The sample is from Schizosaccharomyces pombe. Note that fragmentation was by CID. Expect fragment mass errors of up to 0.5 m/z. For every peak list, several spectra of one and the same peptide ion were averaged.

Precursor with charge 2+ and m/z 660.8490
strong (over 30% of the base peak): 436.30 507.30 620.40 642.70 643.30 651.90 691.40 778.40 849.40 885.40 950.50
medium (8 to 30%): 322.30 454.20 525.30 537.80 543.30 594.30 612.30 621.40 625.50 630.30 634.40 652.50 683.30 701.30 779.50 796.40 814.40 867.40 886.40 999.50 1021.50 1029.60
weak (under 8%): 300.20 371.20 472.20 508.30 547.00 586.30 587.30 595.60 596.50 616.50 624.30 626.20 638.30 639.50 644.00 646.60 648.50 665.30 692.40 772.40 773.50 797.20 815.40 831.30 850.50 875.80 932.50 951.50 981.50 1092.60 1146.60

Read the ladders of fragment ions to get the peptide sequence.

In neutral form, the 2+ precursor at m/z 660.8490 has a mass of 1319.683 Da.

y series, read from the C-terminus, beginning at water plus a proton (19.018):
y2 322.30: +303.28 = a gap that could be F + R, or M(+15.99) + R
y3 436.30: +114.00 = N
y4 507.30: +71.00 = A
y5 620.40: +113.10 = L/I
y6 691.40: +71.00 = A
y7 778.40: +87.00 = S
y8 849.40: +71.00 = A
y9 950.50: +101.10 = T
y10 1021.50: +71.00 = A
y11 1092.60: +71.10 = A
Step from the final y ion to the whole peptide (MH+): 228.09 = a gap that could be D + L/I, or E + V, or M + P, or N + N

b series, read from the N-terminus, starting from a proton (1.007):
b ion 300.20: +299.19 = a gap that could be L/I + W
b ion 371.20: +71.00 = A
b ion 472.20: +101.00 = T
b ion 543.30: +71.10 = A
b ion 630.30: +87.00 = S
b ion 701.30: +71.00 = A
b ion 814.40: +113.10 = L/I
b ion 885.40: +71.00 = A
b ion 999.50: +114.10 = N
b ion 1146.60: +147.10 = F
The last b ion falls 156.08 short of MH+ minus water, which corresponds to R

The steps fix [gap 228.09]AATASALANFR, where a mass stands for residues that they leave open. Mass does not tell L from I, so L stands for either.

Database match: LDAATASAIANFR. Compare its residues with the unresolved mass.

228.09: LD, 228.111 by calculation
The whole peptide comes to 1319.683 Da, against 1319.683 measured.

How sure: 99%
Fragment matches: 300.20 = b3; 322.30 = y2; 371.20 = b4; 436.30 = y3; 454.20 = b5-H2O; 472.20 = b5; 507.30 = y4; 508.30 = y4 iso1; 525.30 = b6-H2O; 537.80 = y11-H2O++; 543.30 = b6; 612.30 = b7-H2O; 620.40 = y5; 621.40 = y5 iso1; 630.30 = b7; 651.90 = parent-H2O++; 683.30 = b8-H2O; 691.40 = y6; 692.40 = y6 iso1; 701.30 = b8; 778.40 = y7; 779.50 = y7 iso1; 796.40 = b9-H2O; 814.40 = b9; 815.40 = b9 iso1; 849.40 = y8; 850.50 = y8 iso1; 867.40 = b10-H2O; 885.40 = b10; 886.40 = b10 iso1; 932.50 = y9-H2O; 950.50 = y9; 951.50 = y9 iso1; 981.50 = b11-H2O; 999.50 = b11; 1021.50 = y10; 1092.60 = y11; 1146.60 = b12